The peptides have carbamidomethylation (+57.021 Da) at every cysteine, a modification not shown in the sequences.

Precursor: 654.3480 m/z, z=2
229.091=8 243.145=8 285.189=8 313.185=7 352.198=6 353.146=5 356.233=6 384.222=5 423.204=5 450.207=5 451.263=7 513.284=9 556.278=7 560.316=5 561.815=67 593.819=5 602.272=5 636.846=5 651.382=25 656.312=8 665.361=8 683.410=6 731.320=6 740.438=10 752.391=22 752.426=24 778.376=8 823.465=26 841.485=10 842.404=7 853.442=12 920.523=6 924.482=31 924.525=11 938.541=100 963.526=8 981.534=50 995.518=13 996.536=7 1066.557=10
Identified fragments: 313.185 is b4, 384.222 is b5, 665.361 is y7, 752.391 is y8, 853.442 is y9, 924.482 is y10, 995.518 is y11, 1066.557 is y12
Best candidate: GALAAATSTGGVFGK
Estimated probability: 90%
PTMs: none
Elemental formula: C57H94N16O19
Calculated monoisotopic mass: 1306.6881 Da
Explained intensity: 19%
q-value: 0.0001
From protein: Isoaspartyl peptidase (CCNA_00612, A0A0H3C7D4)
Neutral mass: 1306.681 Da
Looks chimeric with: NGGVGTATSLYIR (2+), giving 229.091 is b3, 451.263 is y3, 651.382 is y5, 752.426 is y6, 823.465 is y7, 981.534 is y9

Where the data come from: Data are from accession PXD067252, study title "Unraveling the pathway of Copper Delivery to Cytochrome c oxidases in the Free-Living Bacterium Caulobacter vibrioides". Derived from Caulobacter vibrioides NA1000. Cleaved with trypsin. Spectra were acquired on timsTOF Pro.